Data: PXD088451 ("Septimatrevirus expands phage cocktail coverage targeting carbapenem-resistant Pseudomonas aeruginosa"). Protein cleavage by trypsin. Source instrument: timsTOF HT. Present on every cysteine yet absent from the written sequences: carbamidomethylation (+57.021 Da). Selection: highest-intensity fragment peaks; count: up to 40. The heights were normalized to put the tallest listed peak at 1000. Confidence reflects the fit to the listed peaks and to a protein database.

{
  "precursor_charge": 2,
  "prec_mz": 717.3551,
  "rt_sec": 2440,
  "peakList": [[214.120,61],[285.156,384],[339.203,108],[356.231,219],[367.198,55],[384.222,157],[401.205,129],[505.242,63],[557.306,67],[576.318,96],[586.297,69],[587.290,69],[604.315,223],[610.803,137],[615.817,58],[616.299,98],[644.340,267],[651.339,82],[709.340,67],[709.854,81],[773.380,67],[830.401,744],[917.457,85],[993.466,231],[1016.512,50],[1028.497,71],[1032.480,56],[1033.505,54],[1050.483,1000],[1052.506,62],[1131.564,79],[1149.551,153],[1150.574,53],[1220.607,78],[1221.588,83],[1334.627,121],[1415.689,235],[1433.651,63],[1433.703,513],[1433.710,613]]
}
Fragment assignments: {"b2": 214.120, "b3": 285.156, "a4": 356.231, "b4-NH3": 367.198, "b4": 384.222, "y4": 401.205, "y5": 557.306, "a6": 576.318, "b6-H2O": 586.297, "b6-NH3": 587.290, "b6": 604.315, "y12²⁺": 610.803, "y6": 644.340, "y7": 773.380, "y8": 830.401, "y9": 993.466, "y10-H2O": 1032.480, "b10": 1033.505, "y10": 1050.483, "y11-H2O": 1131.564, "y11": 1149.551, "y12": 1220.607, "y13": 1334.627, "precursor": 1433.703}
Hits: {"VNAVGYGESRPVAD": 0.99}
Modified residues: none
Elemental formula: C61H96N18O22
Theoretical neutral mass: 1432.6947 Da
Mass error: +0.7 ppm
Intensity explained: 73%
Bond coverage: 10 of 13
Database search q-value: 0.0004
Neutral mass: 1432.696 Da